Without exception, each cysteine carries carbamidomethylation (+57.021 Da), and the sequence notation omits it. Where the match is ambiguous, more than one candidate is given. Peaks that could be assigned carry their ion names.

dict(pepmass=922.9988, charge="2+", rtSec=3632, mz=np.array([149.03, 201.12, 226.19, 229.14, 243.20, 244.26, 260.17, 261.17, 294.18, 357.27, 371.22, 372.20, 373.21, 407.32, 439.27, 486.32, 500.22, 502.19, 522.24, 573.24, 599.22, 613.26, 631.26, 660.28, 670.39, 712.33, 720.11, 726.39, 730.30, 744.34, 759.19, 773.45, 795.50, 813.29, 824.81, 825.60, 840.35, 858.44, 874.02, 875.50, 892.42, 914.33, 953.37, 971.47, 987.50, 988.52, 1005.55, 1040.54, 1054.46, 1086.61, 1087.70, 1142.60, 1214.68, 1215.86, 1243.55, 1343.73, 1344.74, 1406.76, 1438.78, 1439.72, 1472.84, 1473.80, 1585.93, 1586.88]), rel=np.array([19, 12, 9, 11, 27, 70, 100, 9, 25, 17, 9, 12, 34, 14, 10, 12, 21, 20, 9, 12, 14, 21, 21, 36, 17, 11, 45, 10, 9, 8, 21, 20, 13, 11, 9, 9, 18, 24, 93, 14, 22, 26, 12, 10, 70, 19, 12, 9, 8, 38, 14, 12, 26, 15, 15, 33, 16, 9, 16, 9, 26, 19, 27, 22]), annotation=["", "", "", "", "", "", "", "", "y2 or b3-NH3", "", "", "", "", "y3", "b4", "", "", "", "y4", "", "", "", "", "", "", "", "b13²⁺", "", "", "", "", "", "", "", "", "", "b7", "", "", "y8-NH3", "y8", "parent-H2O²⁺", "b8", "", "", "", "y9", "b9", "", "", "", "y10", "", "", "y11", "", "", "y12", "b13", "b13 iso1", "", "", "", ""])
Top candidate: VPNQYTHLSGLLDIFK, probability 99%
Modifications: none | Precursor error: -0.1 ppm | Backbone bonds with an ion: 8 of 15 | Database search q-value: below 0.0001 | Source protein: Rab3 GTPase-activating protein catalytic subunit (RAB3GAP1, Q15042) | Observed mass: 1843.983 Da | Residues whose order the peaks leave open: V1-Q4, G10-L12, I14-K16

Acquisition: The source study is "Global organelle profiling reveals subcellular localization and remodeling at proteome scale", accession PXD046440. The study covers Homo sapiens and Human coronavirus OC43. The sample: strain: HEK293; material: cells. Digestion was done with trypsin. Acquisition: HCD on Orbitrap Fusion Lumos. Low-resolution MS/MS; allow 0.5 m/z on fragment masses.